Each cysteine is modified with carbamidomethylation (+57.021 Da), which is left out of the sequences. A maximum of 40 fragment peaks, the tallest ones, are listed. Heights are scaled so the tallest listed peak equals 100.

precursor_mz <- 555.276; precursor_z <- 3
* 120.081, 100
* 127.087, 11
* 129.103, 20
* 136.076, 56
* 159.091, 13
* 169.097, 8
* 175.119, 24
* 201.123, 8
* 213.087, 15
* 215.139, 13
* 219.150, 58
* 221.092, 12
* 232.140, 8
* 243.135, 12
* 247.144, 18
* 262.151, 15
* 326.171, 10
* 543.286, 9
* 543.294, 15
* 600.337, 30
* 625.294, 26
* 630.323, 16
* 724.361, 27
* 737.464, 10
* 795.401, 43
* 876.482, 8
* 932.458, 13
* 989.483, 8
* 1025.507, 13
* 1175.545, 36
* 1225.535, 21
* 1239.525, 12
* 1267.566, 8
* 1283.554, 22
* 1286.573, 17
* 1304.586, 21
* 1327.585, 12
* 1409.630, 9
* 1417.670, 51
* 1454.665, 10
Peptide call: FVIEADGHAVFSESR, 99%
Modifications: none | Molecular formula: C74H110N20O24 | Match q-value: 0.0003 | Precursor neutral mass: 1662.806 Da | Stretches of unproven order: F1-V2, A5-D6, F11-E13
Fragment matches:
120.081 → immonium F
219.150 → a_2
1417.670 → y_13
795.401 → y_7
1175.545 → y_11
724.361 → y_6
625.294 → y_5
175.119 → y_1
1304.586 → y_12
247.144 → b_2
1286.573 → y_12-H2O
262.151 → y_2
932.458 → y_8
215.139 → int IE-CO
243.135 → int IE
989.483 → y_9

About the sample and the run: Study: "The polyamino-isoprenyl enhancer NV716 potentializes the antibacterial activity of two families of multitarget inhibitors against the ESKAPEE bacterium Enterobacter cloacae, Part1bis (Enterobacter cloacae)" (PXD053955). The sample was sourced from Enterobacter cloacae. Conditions of this sample: strain: ATCC 23355; material: cell lysate; extract: streptavidin enrichment of click-labelled proteins. Proteins were proteolysed with trypsin. Recorded on Q Exactive Plus. Fragment peaks have been charge-reduced to 1+ wherever their charge could be determined.